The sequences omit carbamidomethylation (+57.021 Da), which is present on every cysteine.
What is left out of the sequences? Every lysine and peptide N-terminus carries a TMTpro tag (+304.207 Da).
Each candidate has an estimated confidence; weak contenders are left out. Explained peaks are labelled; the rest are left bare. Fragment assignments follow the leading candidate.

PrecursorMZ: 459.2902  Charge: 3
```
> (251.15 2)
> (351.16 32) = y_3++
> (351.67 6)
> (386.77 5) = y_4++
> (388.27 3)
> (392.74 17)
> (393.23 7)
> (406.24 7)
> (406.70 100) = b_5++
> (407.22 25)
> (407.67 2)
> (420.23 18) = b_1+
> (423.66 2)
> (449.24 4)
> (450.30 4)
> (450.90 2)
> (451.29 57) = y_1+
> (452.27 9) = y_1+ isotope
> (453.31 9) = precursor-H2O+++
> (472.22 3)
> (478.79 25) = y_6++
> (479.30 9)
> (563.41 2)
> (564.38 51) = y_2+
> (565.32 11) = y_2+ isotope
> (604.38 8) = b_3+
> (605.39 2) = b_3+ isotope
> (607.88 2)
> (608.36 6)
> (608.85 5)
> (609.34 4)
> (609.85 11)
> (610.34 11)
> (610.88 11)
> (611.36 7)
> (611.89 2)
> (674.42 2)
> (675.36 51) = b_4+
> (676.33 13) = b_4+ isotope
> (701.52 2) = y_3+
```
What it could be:
* DLAAHLK [very strong, 98%]
Mods: only the fixed ones
Chemical formula: C50[13C]14H108N12[15N]4O16
Share of listed intensity explained: 71%
Cleavages seen: 5 of 6
Neutral mass: 1374.849 Da

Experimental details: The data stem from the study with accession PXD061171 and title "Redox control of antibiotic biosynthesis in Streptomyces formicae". The biological material was derived from Streptomyces formicae. The sample: material: whole-cell biomass; medium: SFM agar; time: 5 days growth. Cleaved with trypsin. Which instrument and fragmentation? Orbitrap Eclipse and CID. Fragments were measured at unit resolution, so match them within 0.5 m/z.